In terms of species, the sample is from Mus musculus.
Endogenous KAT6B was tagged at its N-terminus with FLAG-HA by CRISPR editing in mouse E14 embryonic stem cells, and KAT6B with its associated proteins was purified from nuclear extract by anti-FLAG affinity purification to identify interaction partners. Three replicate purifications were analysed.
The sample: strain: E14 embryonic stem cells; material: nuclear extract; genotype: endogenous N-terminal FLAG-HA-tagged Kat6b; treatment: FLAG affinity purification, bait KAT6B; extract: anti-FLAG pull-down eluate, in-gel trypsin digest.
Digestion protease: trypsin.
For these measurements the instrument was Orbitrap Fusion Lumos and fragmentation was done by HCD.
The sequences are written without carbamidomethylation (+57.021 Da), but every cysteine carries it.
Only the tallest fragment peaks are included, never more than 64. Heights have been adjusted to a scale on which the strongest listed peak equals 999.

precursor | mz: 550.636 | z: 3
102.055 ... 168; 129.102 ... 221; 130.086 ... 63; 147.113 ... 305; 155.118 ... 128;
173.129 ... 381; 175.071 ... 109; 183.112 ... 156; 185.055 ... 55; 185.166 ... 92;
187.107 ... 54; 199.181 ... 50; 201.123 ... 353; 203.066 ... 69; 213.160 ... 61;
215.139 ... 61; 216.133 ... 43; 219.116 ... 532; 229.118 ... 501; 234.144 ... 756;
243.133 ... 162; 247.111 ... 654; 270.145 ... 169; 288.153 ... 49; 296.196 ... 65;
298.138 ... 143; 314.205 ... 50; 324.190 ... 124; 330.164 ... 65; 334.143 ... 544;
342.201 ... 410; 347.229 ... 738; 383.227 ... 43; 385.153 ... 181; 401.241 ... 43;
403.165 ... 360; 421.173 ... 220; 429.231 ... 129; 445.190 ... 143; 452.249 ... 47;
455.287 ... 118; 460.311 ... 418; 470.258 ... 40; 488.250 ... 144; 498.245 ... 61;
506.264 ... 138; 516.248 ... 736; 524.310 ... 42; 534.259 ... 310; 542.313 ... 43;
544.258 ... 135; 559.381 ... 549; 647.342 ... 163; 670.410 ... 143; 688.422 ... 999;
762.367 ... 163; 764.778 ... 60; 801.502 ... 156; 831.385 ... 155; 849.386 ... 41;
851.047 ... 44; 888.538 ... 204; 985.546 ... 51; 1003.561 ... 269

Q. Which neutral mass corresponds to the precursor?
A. 1648.886 Da, found by subtracting 1.00728 from the m/z and multiplying the difference by 3.

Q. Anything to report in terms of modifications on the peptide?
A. Yes, it is modified: oxidation on M1.

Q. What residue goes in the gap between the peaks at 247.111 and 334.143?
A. The distance between the peaks is 87.032, which fits the residue mass of serine (S), 87.032.

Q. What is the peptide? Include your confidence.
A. M[Oxidation]VSSIIDSLEVILSK (highly likely)

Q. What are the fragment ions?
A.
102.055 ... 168 imm(E); 129.102 ... 221 y1-H2O; 130.086 ... 63 y1-NH3; 147.113 ... 305 y1; 155.118 ... 128 ?;
173.129 ... 381 int SI-CO; 175.071 ... 109 int SS; 183.112 ... 156 b2-CH4SO; 185.055 ... 55 int DS-H2O; 185.166 ... 92 int VI-CO;
187.107 ... 54 int VS; 199.181 ... 50 ?; 201.123 ... 353 int SI; 203.066 ... 69 int DS; 213.160 ... 61 int VI;
215.139 ... 61 int LE-CO; 216.133 ... 43 y2-H2O; 219.116 ... 532 a2; 229.118 ... 501 int ID; 234.144 ... 756 y2;
243.133 ... 162 int LE; 247.111 ... 654 b2; 270.145 ... 169 b3-CH4SO; 288.153 ... 49 int SSI; 296.196 ... 65 int SII-H2O;
298.138 ... 143 ?; 314.205 ... 50 int SII; 324.190 ... 124 ?; 330.164 ... 65 int SLE; 334.143 ... 544 b3;
342.201 ... 410 int IID; 347.229 ... 738 y3; 383.227 ... 43 ?; 385.153 ... 181 ?; 401.241 ... 43 int SSII;
403.165 ... 360 b4-H2O; 421.173 ... 220 b4; 429.231 ... 129 int SIID; 445.190 ... 143 int DSLE; 452.249 ... 47 ?;
455.287 ... 118 int LEVI; 460.311 ... 418 y4; 470.258 ... 40 b5-CH4SO; 488.250 ... 144 ?; 498.245 ... 61 ?;
506.264 ... 138 a5; 516.248 ... 736 b5-H2O; 524.310 ... 42 ?; 534.259 ... 310 b5; 542.313 ... 43 ?;
544.258 ... 135 ?; 559.381 ... 549 y5; 647.342 ... 163 b6; 670.410 ... 143 y6-H2O; 688.422 ... 999 y6;
762.367 ... 163 b7; 764.778 ... 60 ?; 801.502 ... 156 y7; 831.385 ... 155 b8-H2O; 849.386 ... 41 ?;
851.047 ... 44 ?; 888.538 ... 204 y8; 985.546 ... 51 y9-H2O; 1003.561 ... 269 y9

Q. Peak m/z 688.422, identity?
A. The signal at m/z 688.422 corresponds to y6, namely the last 6 residues (EVILSK), charge 1+.

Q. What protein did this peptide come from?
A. Telomere-associated protein RIF1 (Rif1, Q6PR54), residues 136 to 150.

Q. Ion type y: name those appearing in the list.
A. y1, y2, y3, y4, y5, y6, y7, y8 and y9.

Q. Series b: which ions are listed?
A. b2, b3, b4, b5, b6 and b7.